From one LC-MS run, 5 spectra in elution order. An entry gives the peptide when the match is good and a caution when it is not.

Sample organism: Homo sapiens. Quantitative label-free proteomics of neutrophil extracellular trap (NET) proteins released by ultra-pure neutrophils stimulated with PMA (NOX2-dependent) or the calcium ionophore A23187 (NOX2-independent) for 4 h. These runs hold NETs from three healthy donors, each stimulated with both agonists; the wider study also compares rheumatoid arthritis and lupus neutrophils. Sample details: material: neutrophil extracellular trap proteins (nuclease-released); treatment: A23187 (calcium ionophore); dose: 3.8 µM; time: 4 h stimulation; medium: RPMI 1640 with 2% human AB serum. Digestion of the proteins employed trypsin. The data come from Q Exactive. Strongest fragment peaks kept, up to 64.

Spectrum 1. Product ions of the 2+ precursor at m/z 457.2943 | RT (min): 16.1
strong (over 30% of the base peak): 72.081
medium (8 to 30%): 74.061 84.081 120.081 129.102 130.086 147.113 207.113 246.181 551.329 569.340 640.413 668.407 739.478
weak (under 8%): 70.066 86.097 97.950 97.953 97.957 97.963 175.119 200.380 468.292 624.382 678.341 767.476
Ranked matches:
1. (+57.02)-KGPKVTVK	outside chance, 25%
2. KGPK(+57.02)VTVK	outside chance, 10%
3. another sequence or form	favoured, 65%
Too few site-determining ions to place the modification firmly.
Precursor neutral mass: 912.574 Da
Peak annotations for the first candidate:
imm P	70.066
imm V	72.081
imm T	74.061
imm K-NH3	84.081
y1-H2O	129.102
y1-NH3	130.086
y1	147.113
y2	246.181
b4	468.292
a6	640.413
b6	668.407
a7	739.478
b7	767.476

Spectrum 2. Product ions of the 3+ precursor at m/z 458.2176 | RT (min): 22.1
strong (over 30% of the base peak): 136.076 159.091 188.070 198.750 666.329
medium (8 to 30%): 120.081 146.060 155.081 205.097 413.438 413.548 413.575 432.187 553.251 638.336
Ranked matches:
1. SRDHGLPGYNAW	probable, 90%
Matched intensity: 53%
Precursor neutral mass: 1371.631 Da
Order taken from the database: S1-G5, P7-A11
Peak annotations:
imm Y	136.076
int(PG)	155.081
imm W	159.091
y1	205.097
int(PGYN)	432.187
b5	553.251
a6	638.336
b6	666.329

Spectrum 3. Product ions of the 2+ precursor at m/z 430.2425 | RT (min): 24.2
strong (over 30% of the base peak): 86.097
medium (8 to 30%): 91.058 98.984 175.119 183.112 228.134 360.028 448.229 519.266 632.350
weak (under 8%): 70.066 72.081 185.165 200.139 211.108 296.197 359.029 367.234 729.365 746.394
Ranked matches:
1. LNLASWR	uncertain, 50%
2. LNLSAWR	uncertain, 45%
Different peptides fit this precursor.
Precursor neutral mass: 858.470 Da
Peak annotations for the first candidate:
imm L/I	86.097
y1	175.119
a2	200.139
b2-NH3	211.108
b2	228.134
y3	448.229
y4	519.266
y5	632.350
y6-NH3	729.365
y6	746.394

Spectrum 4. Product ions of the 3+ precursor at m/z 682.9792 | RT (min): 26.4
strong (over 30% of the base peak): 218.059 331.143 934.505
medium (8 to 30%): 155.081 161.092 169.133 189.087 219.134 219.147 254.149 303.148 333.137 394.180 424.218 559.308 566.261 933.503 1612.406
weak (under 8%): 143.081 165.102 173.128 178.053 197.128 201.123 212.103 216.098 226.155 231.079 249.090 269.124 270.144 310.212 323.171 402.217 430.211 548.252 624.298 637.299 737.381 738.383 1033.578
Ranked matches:
1. FVM(+15.99)TAASC(+57.02)FQSQNPGVSTV	probable, 90%
Matched intensity: 15%
Precursor neutral mass: 2045.916 Da
Order taken from the database: F1-M3, T4-A5, S7-N13, P14-S17, T18-V19
Peak annotations:
y2-H2O	201.123
y2	219.134
a2	219.147
b3	394.180
b5-H2O	548.252
y6	559.308
b5	566.261
b6	637.299

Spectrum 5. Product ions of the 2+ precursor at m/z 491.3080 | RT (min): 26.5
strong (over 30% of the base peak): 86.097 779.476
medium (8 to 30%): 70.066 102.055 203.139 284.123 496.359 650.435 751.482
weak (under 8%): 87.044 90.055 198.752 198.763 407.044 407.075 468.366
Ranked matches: no peptide assigned
Precursor neutral mass: 980.601 Da